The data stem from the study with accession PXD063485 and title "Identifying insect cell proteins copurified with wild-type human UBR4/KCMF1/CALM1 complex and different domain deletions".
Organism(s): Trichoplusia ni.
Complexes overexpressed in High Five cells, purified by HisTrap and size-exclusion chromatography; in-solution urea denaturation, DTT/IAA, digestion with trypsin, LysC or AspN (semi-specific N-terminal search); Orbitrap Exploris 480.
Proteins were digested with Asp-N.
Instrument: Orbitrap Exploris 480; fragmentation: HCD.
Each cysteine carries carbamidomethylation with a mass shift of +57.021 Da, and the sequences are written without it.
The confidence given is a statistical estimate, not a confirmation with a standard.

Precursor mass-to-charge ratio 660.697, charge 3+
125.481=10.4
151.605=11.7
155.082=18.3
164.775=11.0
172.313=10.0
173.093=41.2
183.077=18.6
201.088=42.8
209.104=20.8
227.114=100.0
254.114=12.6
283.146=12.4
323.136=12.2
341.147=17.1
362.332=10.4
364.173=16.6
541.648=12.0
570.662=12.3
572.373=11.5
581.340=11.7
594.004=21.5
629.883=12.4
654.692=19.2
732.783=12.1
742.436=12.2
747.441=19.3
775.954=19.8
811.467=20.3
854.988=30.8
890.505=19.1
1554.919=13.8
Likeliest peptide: EAASAGHVDIVRLLIAHHA
Probability correct: 0.90
PTMs: none | Intensity explained: 68% | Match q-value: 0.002 | Protein: Ankyrin repeat domain-containing protein 17 isoform X1 (LOC113496677, A0A7E5VUF2) | Residues: 269-287 | Observed mass: 1979.069 Da
Fragment assignments: 173.093 (a2), 183.077 (b2-H2O), 201.088 (b2), 209.104 (y2-H2O), 227.114 (y2), 254.114 (b3-H2O), 341.147 (b4-H2O), 364.173 (y3), 594.004 (y17(3+)), 654.692 (precursor-H2O(3+)), 747.441 (y13(2+)), 775.954 (y14(2+)), 811.467 (y15(2+)), 854.988 (y16(2+)), 890.505 (y17(2+))